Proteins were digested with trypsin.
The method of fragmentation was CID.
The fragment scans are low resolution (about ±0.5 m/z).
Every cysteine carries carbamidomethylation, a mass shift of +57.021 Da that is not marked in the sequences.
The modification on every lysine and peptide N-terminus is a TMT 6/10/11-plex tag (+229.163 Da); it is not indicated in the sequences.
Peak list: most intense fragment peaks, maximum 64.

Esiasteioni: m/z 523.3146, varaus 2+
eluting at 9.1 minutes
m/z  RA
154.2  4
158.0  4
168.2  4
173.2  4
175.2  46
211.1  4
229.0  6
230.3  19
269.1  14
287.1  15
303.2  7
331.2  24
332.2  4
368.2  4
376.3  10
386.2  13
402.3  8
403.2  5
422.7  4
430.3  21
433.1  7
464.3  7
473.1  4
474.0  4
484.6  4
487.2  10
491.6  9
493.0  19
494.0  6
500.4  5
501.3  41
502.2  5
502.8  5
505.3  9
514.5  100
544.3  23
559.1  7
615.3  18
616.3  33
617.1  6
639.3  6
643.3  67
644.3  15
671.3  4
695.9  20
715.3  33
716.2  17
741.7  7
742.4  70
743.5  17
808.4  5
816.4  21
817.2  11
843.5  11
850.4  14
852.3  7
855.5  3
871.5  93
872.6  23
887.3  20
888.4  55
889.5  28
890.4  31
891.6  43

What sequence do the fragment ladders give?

With m/z 523.3146 and charge 2+, the precursor has a neutral mass of 1044.615 Da.

y ladder (C-terminus first), start = water + proton (19.018):
y1 175.2: +156.2 = R
y3 403.2: +228.0 = a gap, perhaps D + L/I, or E + V, or M + P, or N + N
y(n) 616.3: +213.1 = a gap, perhaps G + R, or N + V
y(n) 715.3: +99.0 = V
Interval from the last y ion to the full peptide (MH+): 330.3 = T with the terminal +229.16

b series (read from the N-terminus; start 1.007, a proton):
b1 331.2: +330.2 = T with the terminal +229.16
b2 430.3: +99.1 = V
b3 487.2: +56.9 = G
b4 544.3: +57.1 = G
b5 643.3: +99.0 = V
b6 742.4: +99.1 = V
b7 871.5: +129.1 = E
Gap from the last b ion to MH+ - H2O: 156.1 = R

Answer: the peptide is TVGGVVER, with calculated mass 1044.613 Da.

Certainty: 99%
Annotation:
y1 +R: 175.2
y3 +VE: 403.2
y6 +GGV: 616.3
y7 +V: 715.3
b1 +T: 331.2
b2 +V: 430.3
b3 +G: 487.2
b4 +G: 544.3
b5 +V: 643.3
b6 +V: 742.4
b7 +E: 871.5
y1-NH3: 158.0
y2-NH3: 287.1
y3-NH3: 386.2
a1: 303.2
a2: 402.3
a5: 615.3
a7: 843.5
p-H2O(2+): 514.5
y6+i: 617.1
b5+i: 644.3
y7+i: 716.2
b6+i: 743.5
b7+i: 872.6